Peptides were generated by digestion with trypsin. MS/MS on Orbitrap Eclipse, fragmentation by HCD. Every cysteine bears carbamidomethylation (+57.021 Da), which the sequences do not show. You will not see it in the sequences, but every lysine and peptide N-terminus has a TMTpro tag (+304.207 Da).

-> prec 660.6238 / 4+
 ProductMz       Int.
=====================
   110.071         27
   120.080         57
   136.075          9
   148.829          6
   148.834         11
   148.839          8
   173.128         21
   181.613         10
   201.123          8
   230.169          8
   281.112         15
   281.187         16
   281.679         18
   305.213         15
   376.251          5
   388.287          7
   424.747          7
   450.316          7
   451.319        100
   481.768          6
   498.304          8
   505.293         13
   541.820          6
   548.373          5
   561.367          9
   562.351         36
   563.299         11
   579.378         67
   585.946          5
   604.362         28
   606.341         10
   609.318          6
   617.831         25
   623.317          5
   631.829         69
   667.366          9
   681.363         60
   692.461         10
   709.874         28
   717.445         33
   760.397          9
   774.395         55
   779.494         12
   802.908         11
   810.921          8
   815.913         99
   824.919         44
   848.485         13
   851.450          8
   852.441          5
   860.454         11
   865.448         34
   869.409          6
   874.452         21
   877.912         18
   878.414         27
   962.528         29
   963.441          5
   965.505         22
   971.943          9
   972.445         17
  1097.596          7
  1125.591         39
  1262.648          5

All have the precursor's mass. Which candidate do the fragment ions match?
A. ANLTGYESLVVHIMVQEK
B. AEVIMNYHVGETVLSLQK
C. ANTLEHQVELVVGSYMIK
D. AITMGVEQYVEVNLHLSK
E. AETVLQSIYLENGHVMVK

B
Matches (b and y ions) = 2 for A, 18 for B, 2 for C, 2 for D and 4 for E.

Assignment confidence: 99%
Fragment assignments: 451.319 is y1 | 579.378 is y2 | 692.461 is y3 | 779.494 is y4 | 376.251 is b1 | 505.293 is b2 | 604.362 is b3 | 717.445 is b4 | 848.485 is b5 | 962.528 is b6 | 1125.591 is b7 | 1262.648 is b8 | 631.829 is b8++ | 681.363 is b9++ | 709.874 is b10++ | 774.395 is b11++ | 824.919 is b12++ | 874.452 is b13++ | 561.367 is y2-H2O | 562.351 is y2-NH3 | 281.679 is y2-NH3++ | 623.317 is b8-NH3++ | 815.913 is b12-H2O++ | 865.448 is b13-H2O++ | 965.505 is b15-H2O++ | 1097.596 is a7 | 173.128 is internal TV-CO | 201.123 is internal TV | 110.071 is H immonium | 136.075 is Y immonium | 305.213 is whole tag